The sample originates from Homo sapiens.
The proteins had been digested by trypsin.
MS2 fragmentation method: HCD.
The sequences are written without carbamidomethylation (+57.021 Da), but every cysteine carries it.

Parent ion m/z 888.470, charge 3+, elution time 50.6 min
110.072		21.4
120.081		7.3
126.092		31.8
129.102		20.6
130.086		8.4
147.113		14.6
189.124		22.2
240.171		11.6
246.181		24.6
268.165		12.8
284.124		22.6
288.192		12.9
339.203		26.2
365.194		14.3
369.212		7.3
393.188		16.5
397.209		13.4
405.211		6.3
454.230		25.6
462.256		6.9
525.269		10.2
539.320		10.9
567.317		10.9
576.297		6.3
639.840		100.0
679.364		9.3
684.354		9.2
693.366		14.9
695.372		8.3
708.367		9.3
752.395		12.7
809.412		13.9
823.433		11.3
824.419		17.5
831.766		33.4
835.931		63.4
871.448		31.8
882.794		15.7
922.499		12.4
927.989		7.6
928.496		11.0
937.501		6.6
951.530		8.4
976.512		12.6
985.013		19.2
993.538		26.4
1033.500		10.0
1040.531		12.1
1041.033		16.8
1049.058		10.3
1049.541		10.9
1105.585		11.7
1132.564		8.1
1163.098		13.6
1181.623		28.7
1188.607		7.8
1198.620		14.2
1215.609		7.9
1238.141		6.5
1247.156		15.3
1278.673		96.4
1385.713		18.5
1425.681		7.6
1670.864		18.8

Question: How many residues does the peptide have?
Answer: Residues: 24.

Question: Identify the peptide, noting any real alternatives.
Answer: [+42.0106]-KPADLQNLAPGTHPPFITFNSEVK
How sure: secure

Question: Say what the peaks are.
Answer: 110.072 [Imm-H]; 120.081 [Imm-F]; 129.102 [y1-H2O]; 130.086 [y1-NH3]; 147.113 [y1]; 240.171 [a2]; 246.181 [y2]; 268.165 [b2]; 284.124 [internal PAD]; 339.203 [b3]; 393.188 [internal PGTH]; 397.209 [internal PADL]; 405.211 [b7++]; 454.230 [b4]; 462.256 [y4]; 525.269 [internal PADLQ]; 539.320 [a5]; 567.317 [b5]; 576.297 [y5]; 639.840 [y11++]; 684.354 [b13-H2O++]; 693.366 [b13++]; 695.372 [b6]; 708.367 [y12++]; 809.412 [b7]; 824.419 [y7]; 831.766 [y23+++]; 835.931 [y15++]; 871.448 [y16++]; 882.794 [parent-NH3+++]; 922.499 [b8]; 927.989 [y17++]; 928.496 [y17++ M+1]; 937.501 [y8]; 976.512 [b9-NH3]; 985.013 [y18++]; 993.538 [b9]; 1040.531 [y19-NH3++]; 1041.033 [y19-NH3++ M+1]; 1105.585 [y20++]; 1163.098 [y21++]; 1181.623 [y10]; 1198.620 [y22++]; 1238.141 [y23-H2O++]; 1278.673 [y11]; 1385.713 [b13]; 1670.864 [y15]